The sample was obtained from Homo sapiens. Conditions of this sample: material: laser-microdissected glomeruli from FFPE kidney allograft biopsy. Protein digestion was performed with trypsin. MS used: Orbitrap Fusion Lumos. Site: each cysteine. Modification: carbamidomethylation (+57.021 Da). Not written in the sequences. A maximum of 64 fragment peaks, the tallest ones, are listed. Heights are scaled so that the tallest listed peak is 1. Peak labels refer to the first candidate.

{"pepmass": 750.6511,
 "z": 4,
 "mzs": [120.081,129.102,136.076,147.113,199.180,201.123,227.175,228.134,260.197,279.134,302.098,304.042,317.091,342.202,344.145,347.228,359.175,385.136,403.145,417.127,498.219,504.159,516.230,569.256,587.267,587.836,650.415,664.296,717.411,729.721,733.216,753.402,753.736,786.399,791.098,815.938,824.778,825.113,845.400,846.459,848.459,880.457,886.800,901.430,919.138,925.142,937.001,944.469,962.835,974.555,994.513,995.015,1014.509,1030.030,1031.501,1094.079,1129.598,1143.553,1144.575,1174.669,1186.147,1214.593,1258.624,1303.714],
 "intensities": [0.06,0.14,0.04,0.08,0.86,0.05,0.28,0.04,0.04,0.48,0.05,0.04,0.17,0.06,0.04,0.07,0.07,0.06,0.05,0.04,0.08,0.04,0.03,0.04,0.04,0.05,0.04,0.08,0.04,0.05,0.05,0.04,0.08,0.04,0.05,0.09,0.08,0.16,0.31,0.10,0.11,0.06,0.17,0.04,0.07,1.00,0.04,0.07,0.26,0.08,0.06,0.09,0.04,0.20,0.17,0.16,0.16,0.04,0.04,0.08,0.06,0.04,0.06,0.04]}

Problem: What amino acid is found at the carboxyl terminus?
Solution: Lysine, symbol K.

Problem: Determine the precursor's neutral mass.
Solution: Result 2998.575 Da; calc: (m/z − 1.00728) × 4.

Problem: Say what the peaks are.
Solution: y1 +K (147.113), y2 +L (260.197), y3 +S (347.228), y6 +EQL (717.411), y7 +E (846.459), y8 +K (974.555), y10 +SL (1174.669), y10²⁺ (587.836), y11 +E (1303.714), y14²⁺ +AQQ (815.938), y15²⁺ +E (880.457), y16²⁺ +L (937.001), y17²⁺ +D (994.513), y18²⁺ +A (1030.030), y19²⁺ +K (1094.079), y19³⁺ (729.721), y20²⁺ +A (1129.598), y20³⁺ (753.402), y21²⁺ +L (1186.147), y21³⁺ (791.098), y22³⁺ +T (824.778), y23³⁺ +A (848.459), y24³⁺ +D (886.800), y25³⁺ +D (925.142), y26³⁺ +L (962.835), b2 +LL (227.175), b3 +D (342.202), y1-H2O (129.102), a2 (199.180), int. SL (201.123), int. DDA (302.098), int. LDD (344.145), int. DDAT (403.145), y20³⁺+i (753.736), y22³⁺+i (825.113), y17²⁺+i (995.015)

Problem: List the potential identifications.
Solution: LLDDATLAKADLEAQQESLKEEQLSLK
Posterior probability: 99%

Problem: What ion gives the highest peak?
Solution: That peak, m/z 925.142, is y25³⁺: the last 25 residues (DDATLAKADLEAQQESLKEEQLSLK), charge 3+.

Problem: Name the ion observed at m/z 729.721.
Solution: It is y19³⁺ at m/z 729.721: the last 19 residues (KADLEAQQESLKEEQLSLK), charge 3+.

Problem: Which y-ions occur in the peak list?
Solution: y1, y2, y3, y6, y7, y8, y10, y11, y14, y15, y16, y17, y18, y19, y20, y21, y22, y23, y24, y25 and y26.

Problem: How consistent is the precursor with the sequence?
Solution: m/z (calc) = 750.6500; error = +1.4 ppm.